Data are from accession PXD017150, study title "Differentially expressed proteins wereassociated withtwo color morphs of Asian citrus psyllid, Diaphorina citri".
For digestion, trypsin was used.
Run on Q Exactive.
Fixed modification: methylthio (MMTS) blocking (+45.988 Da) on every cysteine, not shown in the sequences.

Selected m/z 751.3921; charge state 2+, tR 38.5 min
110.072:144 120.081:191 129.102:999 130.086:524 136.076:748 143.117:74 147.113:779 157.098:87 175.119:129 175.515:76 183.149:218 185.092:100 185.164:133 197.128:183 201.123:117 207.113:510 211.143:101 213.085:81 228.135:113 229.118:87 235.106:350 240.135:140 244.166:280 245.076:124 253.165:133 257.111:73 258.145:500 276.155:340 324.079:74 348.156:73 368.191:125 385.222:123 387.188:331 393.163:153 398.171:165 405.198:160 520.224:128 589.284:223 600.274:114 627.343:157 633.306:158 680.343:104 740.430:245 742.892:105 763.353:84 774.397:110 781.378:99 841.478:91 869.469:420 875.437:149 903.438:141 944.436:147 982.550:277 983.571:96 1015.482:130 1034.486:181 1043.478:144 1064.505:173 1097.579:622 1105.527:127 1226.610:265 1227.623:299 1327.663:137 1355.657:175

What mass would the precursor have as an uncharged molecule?
1500.770 Da, where the mass equals 2 times (m/z − 1.00728).

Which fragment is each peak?
y1 +K at 147.113; y2 +E at 276.155; y3 +E at 405.198; y4 +D at 520.224; y5 +L at 633.306; y7 +LE at 875.437; b3 +LRD at 385.222; b5 +LE at 627.343; b6 +L at 740.430; b7 +E at 869.469; b8 +L at 982.550; b9 +D at 1097.579; b10 +E at 1226.610; b11 +E at 1355.657; y1-H2O at 129.102; y1-NH3 at 130.086; y2-H2O at 258.145; y3-H2O at 387.188; b2-NH3 at 253.165; b3-NH3 at 368.191; a7 at 841.478; a11 at 1327.663; DL-CO internal at 201.123; DL internal at 229.118; DE internal at 245.076; b10 isotope at 1227.623

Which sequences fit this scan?
LRDLELELDEEK
Confidence: almost certain
Competing matches: none close

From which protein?
Paramyosin, long form (LOC103508718, A0A3Q0IRX6), residues 1219 to 1230.

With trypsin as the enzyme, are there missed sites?
1 altogether: after R2.